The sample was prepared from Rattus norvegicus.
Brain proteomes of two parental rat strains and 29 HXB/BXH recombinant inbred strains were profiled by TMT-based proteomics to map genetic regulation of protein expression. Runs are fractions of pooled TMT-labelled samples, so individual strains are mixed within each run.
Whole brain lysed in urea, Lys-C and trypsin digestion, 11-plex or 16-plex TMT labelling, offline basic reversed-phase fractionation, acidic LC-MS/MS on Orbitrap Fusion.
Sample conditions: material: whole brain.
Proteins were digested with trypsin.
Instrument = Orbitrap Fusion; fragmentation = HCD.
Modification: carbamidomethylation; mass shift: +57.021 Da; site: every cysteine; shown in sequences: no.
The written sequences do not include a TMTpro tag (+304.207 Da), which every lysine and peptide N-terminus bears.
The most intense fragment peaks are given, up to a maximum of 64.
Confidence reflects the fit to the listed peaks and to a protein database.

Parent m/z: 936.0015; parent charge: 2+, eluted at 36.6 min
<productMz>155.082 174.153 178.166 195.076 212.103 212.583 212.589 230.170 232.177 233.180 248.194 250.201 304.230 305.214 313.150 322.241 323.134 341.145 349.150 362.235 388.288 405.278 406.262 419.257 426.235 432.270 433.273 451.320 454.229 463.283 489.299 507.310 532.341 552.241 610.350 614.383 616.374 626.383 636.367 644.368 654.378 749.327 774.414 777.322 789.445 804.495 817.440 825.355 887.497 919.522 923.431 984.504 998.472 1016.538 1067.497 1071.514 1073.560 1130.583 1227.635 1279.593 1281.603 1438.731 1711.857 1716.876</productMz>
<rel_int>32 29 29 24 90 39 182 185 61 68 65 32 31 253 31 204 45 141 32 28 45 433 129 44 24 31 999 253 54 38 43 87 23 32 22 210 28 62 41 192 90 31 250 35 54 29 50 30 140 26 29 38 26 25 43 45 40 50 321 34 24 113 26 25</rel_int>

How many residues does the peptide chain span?
It has 11 residues.

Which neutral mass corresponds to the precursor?
1869.988 Da, i.e. (m/z − 1.00728) × 2.

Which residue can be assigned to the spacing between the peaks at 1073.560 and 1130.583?
The residue mass of glycine (G) is 57.021, which matches the gap of 57.023.

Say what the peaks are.
451.320: y1+ +K, 614.383: y2+ +Y, 774.414: y3+ +C, 887.497: y4+ +L, 1016.538: y5+ +E, 1073.560: y6+ +G, 1130.583: y7+ +G, 1227.635: y8+ +P, 1438.731: y10+ +PN, 433.273: b1+ +Q, 644.368: b3+ +PN, 984.504: b7+, 405.278: a1+, 616.374: a3+, 155.082: int. PG, 212.103: int. PN, 341.145: int. PGGE, 454.229: int. PGGEL, 552.241: int. PNPGGE, 305.214: whole tag

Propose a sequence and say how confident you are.
QPNPGGELCYK
How sure: firm, 99%

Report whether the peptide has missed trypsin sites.
There are none.

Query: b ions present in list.
b1, b3 and b7.